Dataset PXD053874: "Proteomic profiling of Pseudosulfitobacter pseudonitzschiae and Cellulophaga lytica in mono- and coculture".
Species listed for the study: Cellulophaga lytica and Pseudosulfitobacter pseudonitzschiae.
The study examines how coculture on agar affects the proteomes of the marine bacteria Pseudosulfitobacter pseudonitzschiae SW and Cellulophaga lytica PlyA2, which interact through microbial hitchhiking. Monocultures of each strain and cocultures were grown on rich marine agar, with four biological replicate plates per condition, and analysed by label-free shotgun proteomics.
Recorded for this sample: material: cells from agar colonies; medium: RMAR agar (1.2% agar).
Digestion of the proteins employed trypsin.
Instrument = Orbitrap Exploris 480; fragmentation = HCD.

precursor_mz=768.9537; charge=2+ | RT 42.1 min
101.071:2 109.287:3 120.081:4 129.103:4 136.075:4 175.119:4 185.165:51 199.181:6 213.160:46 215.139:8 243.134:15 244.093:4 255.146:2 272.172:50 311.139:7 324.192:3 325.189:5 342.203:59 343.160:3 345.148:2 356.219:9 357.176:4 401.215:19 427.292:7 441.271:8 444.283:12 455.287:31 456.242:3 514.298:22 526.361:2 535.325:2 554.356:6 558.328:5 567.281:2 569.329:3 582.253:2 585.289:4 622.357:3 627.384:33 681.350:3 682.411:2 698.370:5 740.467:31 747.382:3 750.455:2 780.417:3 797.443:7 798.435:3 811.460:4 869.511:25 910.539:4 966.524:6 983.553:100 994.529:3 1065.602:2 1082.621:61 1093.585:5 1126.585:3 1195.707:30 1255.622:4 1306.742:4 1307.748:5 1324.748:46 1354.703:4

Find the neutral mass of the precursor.
Taking the proton mass 1.00728 off the m/z and then multiplying by 2 gives 1535.893 Da.

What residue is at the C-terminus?
Arginine [R].

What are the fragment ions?
* 175.119 = y1
* 272.172 = y2
* 401.215 = y3
* 514.298 = y4
* 627.384 = y5
* 740.467 = y6
* 869.511 = y7
* 983.553 = y8
* 1082.621 = y9
* 1195.707 = y10
* 1324.748 = y11
* 213.160 = b2
* 342.203 = b3
* 455.287 = b4
* 554.356 = b5
* 797.443 = b7
* 255.146 = y2-NH3
* 966.524 = y8-NH3
* 1065.602 = y9-NH3
* 1306.742 = y11-H2O
* 324.192 = b3-H2O
* 780.417 = b7-NH3
* 185.165 = a2
* 427.292 = a4
* 526.361 = a5
* 215.139 = internal-IE-CO
* 243.134 = internal-IE
* 244.093 = internal-NE
* 343.160 = internal-VNE
* 356.219 = internal-IEL
* 357.176 = internal-NEI
* 1307.748 = y11-H2O 13C

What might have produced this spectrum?
VIELVNEIILEPR
Certainty: 0.99

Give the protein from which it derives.
Peptidase M16 domain protein (Celly_2535, F0RIK8, Cellulophaga lytica), residues 611 to 623.

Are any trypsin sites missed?
It has none.

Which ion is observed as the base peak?
The signal at m/z 983.553 is annotated y8: the last 8 residues (NEIILEPR), charge 1+.